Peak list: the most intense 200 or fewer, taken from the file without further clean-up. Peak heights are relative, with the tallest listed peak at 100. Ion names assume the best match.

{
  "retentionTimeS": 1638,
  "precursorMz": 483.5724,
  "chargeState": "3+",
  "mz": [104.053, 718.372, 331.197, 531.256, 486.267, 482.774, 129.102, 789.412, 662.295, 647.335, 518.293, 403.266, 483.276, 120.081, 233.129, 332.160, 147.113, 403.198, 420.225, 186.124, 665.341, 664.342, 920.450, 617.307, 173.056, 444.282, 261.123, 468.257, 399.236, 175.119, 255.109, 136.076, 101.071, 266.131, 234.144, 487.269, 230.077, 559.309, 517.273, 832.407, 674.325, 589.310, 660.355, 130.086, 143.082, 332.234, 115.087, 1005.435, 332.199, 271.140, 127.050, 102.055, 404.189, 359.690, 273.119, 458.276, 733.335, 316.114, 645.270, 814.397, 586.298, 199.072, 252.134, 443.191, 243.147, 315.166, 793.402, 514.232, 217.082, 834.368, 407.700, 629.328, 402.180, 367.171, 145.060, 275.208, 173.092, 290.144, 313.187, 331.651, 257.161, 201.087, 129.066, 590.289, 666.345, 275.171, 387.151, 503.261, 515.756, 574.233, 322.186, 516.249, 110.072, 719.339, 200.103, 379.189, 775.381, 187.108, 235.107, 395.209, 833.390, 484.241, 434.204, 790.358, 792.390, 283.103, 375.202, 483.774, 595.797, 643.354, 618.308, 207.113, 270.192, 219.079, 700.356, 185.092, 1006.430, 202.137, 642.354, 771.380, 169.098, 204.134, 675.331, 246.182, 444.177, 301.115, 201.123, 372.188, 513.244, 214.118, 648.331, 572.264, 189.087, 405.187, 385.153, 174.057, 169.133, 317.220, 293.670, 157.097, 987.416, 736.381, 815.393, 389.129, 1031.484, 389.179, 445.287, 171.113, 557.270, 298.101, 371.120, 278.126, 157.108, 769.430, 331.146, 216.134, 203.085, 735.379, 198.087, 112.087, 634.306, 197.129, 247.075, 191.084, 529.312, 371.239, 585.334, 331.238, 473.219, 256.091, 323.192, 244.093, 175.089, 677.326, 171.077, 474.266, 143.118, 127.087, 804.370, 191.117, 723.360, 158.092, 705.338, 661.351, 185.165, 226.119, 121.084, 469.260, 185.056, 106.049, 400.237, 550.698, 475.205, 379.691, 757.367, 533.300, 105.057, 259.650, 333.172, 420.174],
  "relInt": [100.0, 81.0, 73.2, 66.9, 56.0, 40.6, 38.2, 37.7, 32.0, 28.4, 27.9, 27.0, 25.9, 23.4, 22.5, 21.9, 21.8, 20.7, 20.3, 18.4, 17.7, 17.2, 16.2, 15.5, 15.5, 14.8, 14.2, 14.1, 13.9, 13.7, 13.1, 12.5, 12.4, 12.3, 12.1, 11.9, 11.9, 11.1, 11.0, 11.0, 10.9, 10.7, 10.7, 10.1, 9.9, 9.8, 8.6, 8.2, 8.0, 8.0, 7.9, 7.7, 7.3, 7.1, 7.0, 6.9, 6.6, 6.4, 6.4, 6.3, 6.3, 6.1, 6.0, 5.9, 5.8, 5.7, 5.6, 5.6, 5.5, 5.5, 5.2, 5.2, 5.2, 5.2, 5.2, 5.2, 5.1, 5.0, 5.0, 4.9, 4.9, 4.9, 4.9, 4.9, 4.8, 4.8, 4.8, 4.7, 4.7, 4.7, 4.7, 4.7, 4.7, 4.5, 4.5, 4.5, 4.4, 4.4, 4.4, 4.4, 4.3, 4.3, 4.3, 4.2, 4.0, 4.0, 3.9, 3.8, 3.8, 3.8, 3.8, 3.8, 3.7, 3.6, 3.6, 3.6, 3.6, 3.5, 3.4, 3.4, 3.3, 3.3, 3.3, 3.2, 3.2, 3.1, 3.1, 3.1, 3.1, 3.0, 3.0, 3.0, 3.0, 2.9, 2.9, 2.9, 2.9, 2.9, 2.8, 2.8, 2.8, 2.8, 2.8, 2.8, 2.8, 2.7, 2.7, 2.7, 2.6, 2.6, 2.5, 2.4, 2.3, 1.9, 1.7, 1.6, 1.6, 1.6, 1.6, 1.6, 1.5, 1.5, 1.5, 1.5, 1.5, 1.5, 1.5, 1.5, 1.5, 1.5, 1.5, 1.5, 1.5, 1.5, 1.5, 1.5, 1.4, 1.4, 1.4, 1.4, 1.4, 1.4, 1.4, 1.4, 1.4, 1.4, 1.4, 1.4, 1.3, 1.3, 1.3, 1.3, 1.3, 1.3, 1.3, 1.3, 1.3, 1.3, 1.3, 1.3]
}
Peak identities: y1 +K 147.113, y2 +S 234.144, y3 +P 331.197, y4 +I 444.282, y5 +D 559.309, y6 +T 660.355, y7 +D 775.381, y8 +G 832.407, b2 +RL 270.192, b3 +E 399.236, b4 +S 486.267, b5 +M 617.307, b6 +G 674.325, b9 +DTD 1005.435, y1-H2O 129.102, y1-NH3 130.086, y2-H2O 216.134, y3-H2O 313.187, y3-H2O++ 157.097, y7-H2O 757.367, y7-H2O++ 379.189, y8-H2O 814.397, y8-H2O++ 407.700, y9-H2O++ 473.219, b2-NH3++ 127.087, b3-H2O++ 191.117, b4-H2O 468.257, b9-H2O 987.416, a3 371.239, a4 458.276, a5 589.310, internal-GDTD 389.129, immonium E 102.055, immonium M 104.053, immonium R-NH3 112.087, immonium M M+1 105.057, y7-H2O++ M+1 379.691, b3 M+1 400.237, y4 M+1 445.287, b4-H2O M+1 469.260, b4 M+1 487.269, b5 M+1 618.308, b6 M+1 675.331, y8-H2O M+1 815.393, b9 M+1 1006.430
Top hit: RLESMGDTDIPSK [very high, 99%]
Chemical formula: C59H101N17O23S
Mass error: -1.6 ppm
Share of listed intensity explained: 32%
Backbone bonds with an ion: 11 of 12
From protein: Transcriptional repressor NrdR (nrdR, A1B2B8)
Residues: 94-106
Order taken from the database: R1-L2
Likely interfering peptide: GDGAFLNDR/2 at m/z 482.73, with b2 173.056, y1 175.119, b3 230.077, y2 290.144, b4 301.115, y3 404.189, y4 517.273, y5 664.342, y6 735.379

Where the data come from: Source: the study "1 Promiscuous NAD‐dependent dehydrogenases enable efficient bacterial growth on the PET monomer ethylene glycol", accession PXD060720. Taxon: Paracoccus denitrificans SD1. Recorded for this sample: material: cells. The digest was prepared with trypsin. Recorded with HCD fragmentation (instrument: Orbitrap Exploris 480).